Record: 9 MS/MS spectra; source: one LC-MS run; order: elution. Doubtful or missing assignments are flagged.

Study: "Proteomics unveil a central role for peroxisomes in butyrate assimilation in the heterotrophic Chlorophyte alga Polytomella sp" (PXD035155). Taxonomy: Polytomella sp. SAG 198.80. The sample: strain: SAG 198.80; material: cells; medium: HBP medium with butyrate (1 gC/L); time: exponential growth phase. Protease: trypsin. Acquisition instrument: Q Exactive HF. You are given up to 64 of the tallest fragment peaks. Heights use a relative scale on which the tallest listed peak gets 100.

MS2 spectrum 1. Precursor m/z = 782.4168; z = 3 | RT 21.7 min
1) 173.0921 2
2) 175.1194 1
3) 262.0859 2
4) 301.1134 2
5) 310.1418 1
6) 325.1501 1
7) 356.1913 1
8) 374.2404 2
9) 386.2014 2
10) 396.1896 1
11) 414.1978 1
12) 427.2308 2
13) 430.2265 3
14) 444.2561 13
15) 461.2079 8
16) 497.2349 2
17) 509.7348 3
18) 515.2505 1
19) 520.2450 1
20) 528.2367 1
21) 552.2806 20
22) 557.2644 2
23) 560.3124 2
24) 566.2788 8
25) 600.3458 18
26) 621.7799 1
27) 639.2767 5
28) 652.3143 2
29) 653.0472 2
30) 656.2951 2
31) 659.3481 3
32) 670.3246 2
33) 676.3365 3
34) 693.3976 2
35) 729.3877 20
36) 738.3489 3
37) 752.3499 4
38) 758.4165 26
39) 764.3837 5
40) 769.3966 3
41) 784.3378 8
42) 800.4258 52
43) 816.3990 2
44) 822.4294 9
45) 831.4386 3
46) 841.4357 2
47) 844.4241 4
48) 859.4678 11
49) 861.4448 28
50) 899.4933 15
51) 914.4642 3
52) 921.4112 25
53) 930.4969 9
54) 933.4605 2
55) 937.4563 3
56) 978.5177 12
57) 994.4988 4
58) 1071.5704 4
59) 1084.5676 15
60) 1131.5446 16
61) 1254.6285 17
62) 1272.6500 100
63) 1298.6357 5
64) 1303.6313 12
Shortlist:
#1 VKAVAYDNPIPGSTATPTTGNLR isolated at M+2	high, 90%
Peak annotations:
1) 173.0921 2 TA internal
2) 175.1194 1 y1
3) 262.0859 2 none
4) 301.1134 2 none
5) 310.1418 1 none
6) 325.1501 1 none
7) 356.1913 1 none
8) 374.2404 2 none
9) 386.2014 2 TGNL internal
10) 396.1896 1 none
11) 414.1978 1 PGSTA internal
12) 427.2308 2 none
13) 430.2265 3 none
14) 444.2561 13 none
15) 461.2079 8 none
16) 497.2349 2 none
17) 509.7348 3 none
18) 515.2505 1 none
19) 520.2450 1 none
20) 528.2367 1 none
21) 552.2806 20 none
22) 557.2644 2 none
23) 560.3124 2 y5
24) 566.2788 8 none
25) 600.3458 18 none
26) 621.7799 1 none
27) 639.2767 5 none
28) 652.3143 2 none
29) 653.0472 2 none
30) 656.2951 2 none
31) 659.3481 3 none
32) 670.3246 2 none
33) 676.3365 3 none
34) 693.3976 2 none
35) 729.3877 20 b7-H2O
36) 738.3489 3 none
37) 752.3499 4 none
38) 758.4165 26 y7
39) 764.3837 5 none
40) 769.3966 3 none
41) 784.3378 8 none
42) 800.4258 52 none
43) 816.3990 2 none
44) 822.4294 9 none
45) 831.4386 3 none
46) 841.4357 2 none
47) 844.4241 4 b8-NH3
48) 859.4678 11 y8
49) 861.4448 28 b8
50) 899.4933 15 none
51) 914.4642 3 none
52) 921.4112 25 none
53) 930.4969 9 y9
54) 933.4605 2 none
55) 937.4563 3 none
56) 978.5177 12 none
57) 994.4988 4 none
58) 1071.5704 4 b10
59) 1084.5676 15 none
60) 1131.5446 16 none
61) 1254.6285 17 y13-H2O
62) 1272.6500 100 y13
63) 1298.6357 5 none
64) 1303.6313 12 none

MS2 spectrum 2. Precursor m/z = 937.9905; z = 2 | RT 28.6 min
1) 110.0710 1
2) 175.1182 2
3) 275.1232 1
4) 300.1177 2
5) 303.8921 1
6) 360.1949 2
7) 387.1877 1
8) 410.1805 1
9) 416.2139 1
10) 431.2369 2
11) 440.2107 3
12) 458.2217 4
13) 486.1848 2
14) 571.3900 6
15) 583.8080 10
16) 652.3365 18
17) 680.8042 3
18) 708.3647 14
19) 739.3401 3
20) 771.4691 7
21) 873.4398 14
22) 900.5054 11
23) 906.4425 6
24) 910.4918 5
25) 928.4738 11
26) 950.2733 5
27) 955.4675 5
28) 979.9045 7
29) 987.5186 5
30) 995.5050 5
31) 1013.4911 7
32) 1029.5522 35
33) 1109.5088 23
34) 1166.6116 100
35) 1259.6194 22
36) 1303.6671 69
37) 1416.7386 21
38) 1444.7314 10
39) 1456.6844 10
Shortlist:
#1 GLDTAIHHEEAEGLLLR isolated at M+1	very high, 99%
Peak annotations:
1) 110.0710 1 imm H
2) 175.1182 2 y1
3) 275.1232 1 HH internal
4) 300.1177 2 none
5) 303.8921 1 none
6) 360.1949 2 none
7) 387.1877 1 b4
8) 410.1805 1 none
9) 416.2139 1 none
10) 431.2369 2 none
11) 440.2107 3 b5-H2O
12) 458.2217 4 b5
13) 486.1848 2 none
14) 571.3900 6 y5
15) 583.8080 10 y10++
16) 652.3365 18 y11++
17) 680.8042 3 b13++
18) 708.3647 14 b7
19) 739.3401 3 none
20) 771.4691 7 y7
21) 873.4398 14 none
22) 900.5054 11 y8
23) 906.4425 6 none
24) 910.4918 5 none
25) 928.4738 11 p-H2O++
26) 950.2733 5 none
27) 955.4675 5 none
28) 979.9045 7 none
29) 987.5186 5 none
30) 995.5050 5 none
31) 1013.4911 7 none
32) 1029.5522 35 y9
33) 1109.5088 23 none
34) 1166.6116 100 y10
35) 1259.6194 22 none
36) 1303.6671 69 y11
37) 1416.7386 21 y12
38) 1444.7314 10 none
39) 1456.6844 10 none

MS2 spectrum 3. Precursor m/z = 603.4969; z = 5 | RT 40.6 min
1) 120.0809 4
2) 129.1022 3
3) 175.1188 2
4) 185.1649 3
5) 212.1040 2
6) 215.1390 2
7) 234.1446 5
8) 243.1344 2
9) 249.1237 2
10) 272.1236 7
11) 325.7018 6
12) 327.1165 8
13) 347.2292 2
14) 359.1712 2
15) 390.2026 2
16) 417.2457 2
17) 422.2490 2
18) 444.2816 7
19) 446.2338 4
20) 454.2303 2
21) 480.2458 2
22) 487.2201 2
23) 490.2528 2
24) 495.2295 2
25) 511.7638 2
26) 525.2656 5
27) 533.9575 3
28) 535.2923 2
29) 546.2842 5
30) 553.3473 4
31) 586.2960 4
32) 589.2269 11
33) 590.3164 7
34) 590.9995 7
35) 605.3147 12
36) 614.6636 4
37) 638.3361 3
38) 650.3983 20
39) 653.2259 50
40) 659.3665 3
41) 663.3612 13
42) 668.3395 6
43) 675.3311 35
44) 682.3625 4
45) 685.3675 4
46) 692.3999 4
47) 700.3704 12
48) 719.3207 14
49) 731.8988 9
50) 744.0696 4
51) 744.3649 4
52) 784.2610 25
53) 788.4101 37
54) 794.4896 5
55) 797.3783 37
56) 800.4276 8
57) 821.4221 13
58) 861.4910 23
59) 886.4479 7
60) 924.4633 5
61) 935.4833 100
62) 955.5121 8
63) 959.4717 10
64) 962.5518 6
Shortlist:
#1 KDM(+31.99)MDMLEFAGLHGVKPM(+15.99)IETFPLSK	very low, 20%
#2 KDMM(+31.99)DMLEFAGLHGVKPM(+15.99)IETFPLSK	very low, 10%
#3 other	moderate, 70%
These differ only in where the modification sits.
Peak annotations for the leading candidate:
1) 120.0809 4 imm F
2) 129.1022 3 y1-H2O
3) 175.1188 2 none
4) 185.1649 3 none
5) 212.1040 2 none
6) 215.1390 2 none
7) 234.1446 5 y2
8) 243.1344 2 none
9) 249.1237 2 none
10) 272.1236 7 none
11) 325.7018 6 none
12) 327.1165 8 b5++
13) 347.2292 2 y3
14) 359.1712 2 none
15) 390.2026 2 LEF internal
16) 417.2457 2 none
17) 422.2490 2 HGVK internal
18) 444.2816 7 y4
19) 446.2338 4 none
20) 454.2303 2 none
21) 480.2458 2 none
22) 487.2201 2 PM(+15.99)IE internal
23) 490.2528 2 none
24) 495.2295 2 none
25) 511.7638 2 none
26) 525.2656 5 none
27) 533.9575 3 y14+++
28) 535.2923 2 none
29) 546.2842 5 none
30) 553.3473 4 none
31) 586.2960 4 none
32) 589.2269 11 none
33) 590.3164 7 none
34) 590.9995 7 none
35) 605.3147 12 none
36) 614.6636 4 none
37) 638.3361 3 none
38) 650.3983 20 none
39) 653.2259 50 b5
40) 659.3665 3 none
41) 663.3612 13 y18+++
42) 668.3395 6 none
43) 675.3311 35 none
44) 682.3625 4 none
45) 685.3675 4 none
46) 692.3999 4 y6
47) 700.3704 12 none
48) 719.3207 14 none
49) 731.8988 9 y13++
50) 744.0696 4 y20+++
51) 744.3649 4 none
52) 784.2610 25 b6
53) 788.4101 37 none
54) 794.4896 5 none
55) 797.3783 37 none
56) 800.4276 8 y14++
57) 821.4221 13 none
58) 861.4910 23 none
59) 886.4479 7 none
60) 924.4633 5 none
61) 935.4833 100 none
62) 955.5121 8 none
63) 959.4717 10 none
64) 962.5518 6 none

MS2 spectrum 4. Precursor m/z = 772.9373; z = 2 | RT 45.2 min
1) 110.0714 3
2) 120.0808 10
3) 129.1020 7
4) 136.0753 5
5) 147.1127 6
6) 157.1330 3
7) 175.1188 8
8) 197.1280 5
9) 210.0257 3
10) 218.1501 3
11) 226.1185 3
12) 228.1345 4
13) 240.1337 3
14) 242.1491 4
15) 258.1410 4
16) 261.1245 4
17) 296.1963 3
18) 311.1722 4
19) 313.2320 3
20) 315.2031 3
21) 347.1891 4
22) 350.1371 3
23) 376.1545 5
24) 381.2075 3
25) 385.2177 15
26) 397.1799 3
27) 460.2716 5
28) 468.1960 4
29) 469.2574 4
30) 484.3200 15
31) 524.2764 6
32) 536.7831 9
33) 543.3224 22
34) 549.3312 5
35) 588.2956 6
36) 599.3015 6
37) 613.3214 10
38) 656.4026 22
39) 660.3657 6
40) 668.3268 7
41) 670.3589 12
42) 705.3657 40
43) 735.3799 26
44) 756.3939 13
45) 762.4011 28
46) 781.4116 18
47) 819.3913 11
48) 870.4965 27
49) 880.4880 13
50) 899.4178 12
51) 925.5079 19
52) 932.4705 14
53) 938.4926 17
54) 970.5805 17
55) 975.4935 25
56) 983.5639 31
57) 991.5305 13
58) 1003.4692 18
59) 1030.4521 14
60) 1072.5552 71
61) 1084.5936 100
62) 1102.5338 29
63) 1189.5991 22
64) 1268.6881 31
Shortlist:
#1 RIDPEGLVGFLAEK isolated at M+1	high, 90%
Peak annotations:
1) 110.0714 3 none
2) 120.0808 10 imm F
3) 129.1020 7 y1-H2O
4) 136.0753 5 none
5) 147.1127 6 y1
6) 157.1330 3 none
7) 175.1188 8 none
8) 197.1280 5 none
9) 210.0257 3 none
10) 218.1501 3 none
11) 226.1185 3 none
12) 228.1345 4 none
13) 240.1337 3 none
14) 242.1491 4 none
15) 258.1410 4 y2-H2O
16) 261.1245 4 none
17) 296.1963 3 none
18) 311.1722 4 none
19) 313.2320 3 none
20) 315.2031 3 none
21) 347.1891 4 y3
22) 350.1371 3 none
23) 376.1545 5 none
24) 381.2075 3 none
25) 385.2177 15 b3
26) 397.1799 3 none
27) 460.2716 5 y4
28) 468.1960 4 none
29) 469.2574 4 b9++
30) 484.3200 15 none
31) 524.2764 6 none
32) 536.7831 9 none
33) 543.3224 22 none
34) 549.3312 5 none
35) 588.2956 6 none
36) 599.3015 6 none
37) 613.3214 10 none
38) 656.4026 22 none
39) 660.3657 6 none
40) 668.3268 7 b6
41) 670.3589 12 none
42) 705.3657 40 none
43) 735.3799 26 none
44) 756.3939 13 none
45) 762.4011 28 none
46) 781.4116 18 b7
47) 819.3913 11 none
48) 870.4965 27 none
49) 880.4880 13 b8
50) 899.4178 12 none
51) 925.5079 19 none
52) 932.4705 14 none
53) 938.4926 17 none
54) 970.5805 17 none
55) 975.4935 25 none
56) 983.5639 31 none
57) 991.5305 13 none
58) 1003.4692 18 none
59) 1030.4521 14 none
60) 1072.5552 71 none
61) 1084.5936 100 b10
62) 1102.5338 29 none
63) 1189.5991 22 none
64) 1268.6881 31 b12

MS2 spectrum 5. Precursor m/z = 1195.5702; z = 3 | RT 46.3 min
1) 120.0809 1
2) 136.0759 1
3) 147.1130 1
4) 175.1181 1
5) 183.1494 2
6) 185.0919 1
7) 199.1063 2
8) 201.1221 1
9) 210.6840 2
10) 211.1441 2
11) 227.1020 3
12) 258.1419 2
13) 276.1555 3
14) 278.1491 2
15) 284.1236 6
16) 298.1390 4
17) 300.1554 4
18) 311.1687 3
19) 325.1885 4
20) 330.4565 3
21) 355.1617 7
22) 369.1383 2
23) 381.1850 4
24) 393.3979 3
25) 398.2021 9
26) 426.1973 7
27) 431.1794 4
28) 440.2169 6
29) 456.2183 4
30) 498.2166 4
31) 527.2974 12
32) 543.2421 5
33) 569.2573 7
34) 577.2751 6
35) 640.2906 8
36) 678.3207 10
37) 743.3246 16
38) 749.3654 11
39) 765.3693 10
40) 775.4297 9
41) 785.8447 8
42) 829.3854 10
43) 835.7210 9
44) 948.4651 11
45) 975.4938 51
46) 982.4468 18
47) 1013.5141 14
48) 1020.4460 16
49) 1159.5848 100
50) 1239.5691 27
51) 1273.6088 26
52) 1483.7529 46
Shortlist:
#1 EGEALNEDVESPVNSLATEDPLNPSPLSTSVDEK isolated at M+2	high, 90%
Peak annotations:
1) 120.0809 1 none
2) 136.0759 1 none
3) 147.1130 1 y1
4) 175.1181 1 none
5) 183.1494 2 PL-CO internal
6) 185.0919 1 SP internal
7) 199.1063 2 none
8) 201.1221 1 SL internal
9) 210.6840 2 none
10) 211.1441 2 PL internal
11) 227.1020 3 none
12) 258.1419 2 y2-H2O
13) 276.1555 3 y2
14) 278.1491 2 none
15) 284.1236 6 none
16) 298.1390 4 none
17) 300.1554 4 none
18) 311.1687 3 PVN internal
19) 325.1885 4 PLN internal
20) 330.4565 3 none
21) 355.1617 7 none
22) 369.1383 2 b4-H2O
23) 381.1850 4 none
24) 393.3979 3 none
25) 398.2021 9 SPVN internal
26) 426.1973 7 none
27) 431.1794 4 DVES internal
28) 440.2169 6 none
29) 456.2183 4 none
30) 498.2166 4 none
31) 527.2974 12 none
32) 543.2421 5 none
33) 569.2573 7 none
34) 577.2751 6 y5
35) 640.2906 8 none
36) 678.3207 10 y6
37) 743.3246 16 b7
38) 749.3654 11 none
39) 765.3693 10 y7
40) 775.4297 9 none
41) 785.8447 8 none
42) 829.3854 10 none
43) 835.7210 9 none
44) 948.4651 11 none
45) 975.4938 51 y9
46) 982.4468 18 none
47) 1013.5141 14 none
48) 1020.4460 16 none
49) 1159.5848 100 y11
50) 1239.5691 27 none
51) 1273.6088 26 y12
52) 1483.7529 46 y14

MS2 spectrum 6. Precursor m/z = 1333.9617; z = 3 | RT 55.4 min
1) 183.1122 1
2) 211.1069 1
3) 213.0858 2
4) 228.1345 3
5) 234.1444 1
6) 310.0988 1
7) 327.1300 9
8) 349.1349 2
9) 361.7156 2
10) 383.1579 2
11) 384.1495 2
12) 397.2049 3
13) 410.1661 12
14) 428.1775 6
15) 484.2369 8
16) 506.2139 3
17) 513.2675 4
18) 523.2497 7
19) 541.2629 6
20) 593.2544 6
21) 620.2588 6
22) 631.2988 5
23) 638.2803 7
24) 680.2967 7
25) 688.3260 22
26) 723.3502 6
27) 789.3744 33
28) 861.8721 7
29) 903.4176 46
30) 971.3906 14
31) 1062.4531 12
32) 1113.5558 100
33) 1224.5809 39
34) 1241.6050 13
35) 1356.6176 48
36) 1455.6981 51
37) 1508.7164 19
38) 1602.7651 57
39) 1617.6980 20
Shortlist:
#1 LNPDNTISETEFGWDVDHNVIFVDQPINTGFSYSK isolated at M+1	low, 55%
#2 LNPDNTISETEFGWDVDHN(+0.98)VIFVDQPINTGFSYSK	very low, 20%
#3 LNPDN(+0.98)TISETEFGWDVDHNVIFVDQPINTGFSYSK	very low, 10%
The 1 Da shift has two readings: isotope or deamidation.
Peak annotations for the leading candidate:
1) 183.1122 1 none
2) 211.1069 1 b2-NH3
3) 213.0858 2 PD internal
4) 228.1345 3 b2
5) 234.1444 1 y2
6) 310.0988 1 none
7) 327.1300 9 NPD internal
8) 349.1349 2 none
9) 361.7156 2 none
10) 383.1579 2 none
11) 384.1495 2 none
12) 397.2049 3 y3
13) 410.1661 12 none
14) 428.1775 6 PDNT internal
15) 484.2369 8 y4
16) 506.2139 3 none
17) 513.2675 4 none
18) 523.2497 7 none
19) 541.2629 6 none
20) 593.2544 6 none
21) 620.2588 6 none
22) 631.2988 5 y5
23) 638.2803 7 b6-NH3
24) 680.2967 7 none
25) 688.3260 22 y6
26) 723.3502 6 none
27) 789.3744 33 y7
28) 861.8721 7 none
29) 903.4176 46 y8
30) 971.3906 14 none
31) 1062.4531 12 none
32) 1113.5558 100 y10
33) 1224.5809 39 y11-NH3
34) 1241.6050 13 y11
35) 1356.6176 48 y12
36) 1455.6981 51 y13
37) 1508.7164 19 none
38) 1602.7651 57 y14
39) 1617.6980 20 none

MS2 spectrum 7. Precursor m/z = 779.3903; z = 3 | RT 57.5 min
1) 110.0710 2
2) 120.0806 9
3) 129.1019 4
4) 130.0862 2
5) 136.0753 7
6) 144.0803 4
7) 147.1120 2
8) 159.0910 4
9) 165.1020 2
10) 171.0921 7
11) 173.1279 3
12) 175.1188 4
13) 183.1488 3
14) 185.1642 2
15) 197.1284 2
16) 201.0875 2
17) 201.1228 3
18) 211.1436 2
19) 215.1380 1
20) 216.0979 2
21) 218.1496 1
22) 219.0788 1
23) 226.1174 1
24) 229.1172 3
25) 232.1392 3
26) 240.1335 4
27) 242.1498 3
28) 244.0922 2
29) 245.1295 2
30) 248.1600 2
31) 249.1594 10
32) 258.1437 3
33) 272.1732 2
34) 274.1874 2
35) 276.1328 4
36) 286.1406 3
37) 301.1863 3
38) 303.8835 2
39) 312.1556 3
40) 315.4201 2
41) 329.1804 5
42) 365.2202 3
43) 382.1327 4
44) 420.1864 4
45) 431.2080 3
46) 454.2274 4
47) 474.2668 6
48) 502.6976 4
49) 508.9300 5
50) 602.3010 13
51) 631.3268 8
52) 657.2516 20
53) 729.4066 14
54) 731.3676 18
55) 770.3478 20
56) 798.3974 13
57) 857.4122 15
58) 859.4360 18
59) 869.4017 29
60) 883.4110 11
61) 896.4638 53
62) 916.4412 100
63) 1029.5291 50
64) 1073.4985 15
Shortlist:
#1 GSLVN(+0.98)FSQISC(+57.02)LLGQQELEGR	low, 60%
#2 GSLVNFSQ(+0.98)ISC(+57.02)LLGQQELEGR	very low, 15%
#3 GSLVNFSQISC(+57.02)LLGQQELEGR isolated at M+1	very low, 15%
The 1 Da shift has two readings: isotope or deamidation.
Peak annotations for the leading candidate:
1) 110.0710 2 none
2) 120.0806 9 imm F
3) 129.1019 4 none
4) 130.0862 2 none
5) 136.0753 7 none
6) 144.0803 4 none
7) 147.1120 2 none
8) 159.0910 4 none
9) 165.1020 2 none
10) 171.0921 7 none
11) 173.1279 3 none
12) 175.1188 4 y1
13) 183.1488 3 none
14) 185.1642 2 none
15) 197.1284 2 none
16) 201.0875 2 none
17) 201.1228 3 none
18) 211.1436 2 none
19) 215.1380 1 none
20) 216.0979 2 none
21) 218.1496 1 none
22) 219.0788 1 none
23) 226.1174 1 none
24) 229.1172 3 none
25) 232.1392 3 y2
26) 240.1335 4 b3-H2O
27) 242.1498 3 none
28) 244.0922 2 none
29) 245.1295 2 none
30) 248.1600 2 none
31) 249.1594 10 none
32) 258.1437 3 b3
33) 272.1732 2 none
34) 274.1874 2 none
35) 276.1328 4 none
36) 286.1406 3 none
37) 301.1863 3 none
38) 303.8835 2 none
39) 312.1556 3 none
40) 315.4201 2 none
41) 329.1804 5 SQI internal
42) 365.2202 3 none
43) 382.1327 4 none
44) 420.1864 4 none
45) 431.2080 3 none
46) 454.2274 4 b5-H2O
47) 474.2668 6 y4
48) 502.6976 4 none
49) 508.9300 5 none
50) 602.3010 13 none
51) 631.3268 8 none
52) 657.2516 20 none
53) 729.4066 14 none
54) 731.3676 18 y6
55) 770.3478 20 none
56) 798.3974 13 none
57) 857.4122 15 none
58) 859.4360 18 y7
59) 869.4017 29 none
60) 883.4110 11 none
61) 896.4638 53 none
62) 916.4412 100 y8
63) 1029.5291 50 y9
64) 1073.4985 15 none

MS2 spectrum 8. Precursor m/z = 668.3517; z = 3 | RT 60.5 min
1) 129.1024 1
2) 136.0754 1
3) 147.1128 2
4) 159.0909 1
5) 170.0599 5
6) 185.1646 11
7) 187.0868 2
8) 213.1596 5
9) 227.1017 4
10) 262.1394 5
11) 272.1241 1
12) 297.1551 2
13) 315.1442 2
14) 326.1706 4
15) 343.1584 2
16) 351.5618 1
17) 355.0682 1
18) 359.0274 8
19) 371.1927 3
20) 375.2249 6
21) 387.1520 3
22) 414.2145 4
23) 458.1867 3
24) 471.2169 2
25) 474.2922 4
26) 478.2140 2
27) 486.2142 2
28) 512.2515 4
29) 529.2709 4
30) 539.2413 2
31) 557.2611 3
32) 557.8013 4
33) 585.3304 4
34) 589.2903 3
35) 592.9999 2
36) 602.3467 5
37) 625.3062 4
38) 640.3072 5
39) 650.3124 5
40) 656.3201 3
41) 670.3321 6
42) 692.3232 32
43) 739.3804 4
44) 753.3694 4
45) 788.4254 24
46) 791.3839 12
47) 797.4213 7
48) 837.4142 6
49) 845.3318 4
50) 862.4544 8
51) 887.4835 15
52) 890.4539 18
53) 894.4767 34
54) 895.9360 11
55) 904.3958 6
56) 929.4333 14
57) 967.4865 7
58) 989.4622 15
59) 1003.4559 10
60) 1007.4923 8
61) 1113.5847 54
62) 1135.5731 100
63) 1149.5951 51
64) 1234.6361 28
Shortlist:
#1 IVADGVDVVPEVWQVLDK, carrying a sodium ion in place of a proton (+21.982 Da) at an undetermined site	high, 90%
Peak annotations:
1) 129.1024 1 y1-H2O
2) 136.0754 1 none
3) 147.1128 2 y1
4) 159.0909 1 imm W
5) 170.0599 5 none
6) 185.1646 11 a2
7) 187.0868 2 none
8) 213.1596 5 b2
9) 227.1017 4 none
10) 262.1394 5 y2
11) 272.1241 1 GVD internal
12) 297.1551 2 none
13) 315.1442 2 none
14) 326.1706 4 VPE internal
15) 343.1584 2 none
16) 351.5618 1 none
17) 355.0682 1 none
18) 359.0274 8 none
19) 371.1927 3 GVDV internal
20) 375.2249 6 y3
21) 387.1520 3 none
22) 414.2145 4 VWQ internal
23) 458.1867 3 none
24) 471.2169 2 none
25) 474.2922 4 y4
26) 478.2140 2 none
27) 486.2142 2 none
28) 512.2515 4 none
29) 529.2709 4 none
30) 539.2413 2 none
31) 557.2611 3 none
32) 557.8013 4 none
33) 585.3304 4 y5-NH3
34) 589.2903 3 none
35) 592.9999 2 none
36) 602.3467 5 y5
37) 625.3062 4 none
38) 640.3072 5 PEVWQ internal
39) 650.3124 5 none
40) 656.3201 3 none
41) 670.3321 6 none
42) 692.3232 32 b7
43) 739.3804 4 none
44) 753.3694 4 none
45) 788.4254 24 y6
46) 791.3839 12 b8
47) 797.4213 7 none
48) 837.4142 6 none
49) 845.3318 4 none
50) 862.4544 8 a9
51) 887.4835 15 y7
52) 890.4539 18 b9
53) 894.4767 34 none
54) 895.9360 11 y16++
55) 904.3958 6 none
56) 929.4333 14 none
57) 967.4865 7 none
58) 989.4622 15 none
59) 1003.4559 10 none
60) 1007.4923 8 none
61) 1113.5847 54 y9
62) 1135.5731 100 none
63) 1149.5951 51 none
64) 1234.6361 28 none

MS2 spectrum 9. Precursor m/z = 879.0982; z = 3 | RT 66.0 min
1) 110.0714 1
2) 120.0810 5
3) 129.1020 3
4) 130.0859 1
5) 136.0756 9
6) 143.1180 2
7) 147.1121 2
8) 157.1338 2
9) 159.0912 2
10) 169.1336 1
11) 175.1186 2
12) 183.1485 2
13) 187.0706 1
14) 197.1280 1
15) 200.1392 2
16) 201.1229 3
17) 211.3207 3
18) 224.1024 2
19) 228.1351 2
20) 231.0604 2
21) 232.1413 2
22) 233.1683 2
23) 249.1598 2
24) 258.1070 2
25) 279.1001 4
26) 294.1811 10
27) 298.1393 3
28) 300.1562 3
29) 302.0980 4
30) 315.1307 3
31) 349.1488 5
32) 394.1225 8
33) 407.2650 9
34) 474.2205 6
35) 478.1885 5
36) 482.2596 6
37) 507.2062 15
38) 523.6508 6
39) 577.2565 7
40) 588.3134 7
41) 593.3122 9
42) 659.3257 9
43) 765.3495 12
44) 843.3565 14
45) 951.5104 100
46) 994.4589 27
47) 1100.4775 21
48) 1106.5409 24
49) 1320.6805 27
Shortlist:
#1 YGQEVTSDLLYDDAIASTVDAIFK isolated at M+1	high, 90%
Peak annotations:
1) 110.0714 1 none
2) 120.0810 5 imm F
3) 129.1020 3 y1-H2O
4) 130.0859 1 y1-NH3
5) 136.0756 9 imm Y
6) 143.1180 2 none
7) 147.1121 2 y1
8) 157.1338 2 none
9) 159.0912 2 none
10) 169.1336 1 none
11) 175.1186 2 none
12) 183.1485 2 none
13) 187.0706 1 DA internal
14) 197.1280 1 none
15) 200.1392 2 none
16) 201.1229 3 VT internal
17) 211.3207 3 none
18) 224.1024 2 none
19) 228.1351 2 none
20) 231.0604 2 DD internal
21) 232.1413 2 none
22) 233.1683 2 none
23) 249.1598 2 none
24) 258.1070 2 QE internal
25) 279.1001 4 none
26) 294.1811 10 y2
27) 298.1393 3 none
28) 300.1562 3 DAI internal
29) 302.0980 4 DDA internal
30) 315.1307 3 GQE internal
31) 349.1488 5 b3
32) 394.1225 8 YDD internal
33) 407.2650 9 y3
34) 474.2205 6 none
35) 478.1885 5 b4
36) 482.2596 6 none
37) 507.2062 15 LYDD internal
38) 523.6508 6 none
39) 577.2565 7 b5
40) 588.3134 7 none
41) 593.3122 9 none
42) 659.3257 9 none
43) 765.3495 12 b7
44) 843.3565 14 none
45) 951.5104 100 y9
46) 994.4589 27 none
47) 1100.4775 21 none
48) 1106.5409 24 b10
49) 1320.6805 27 none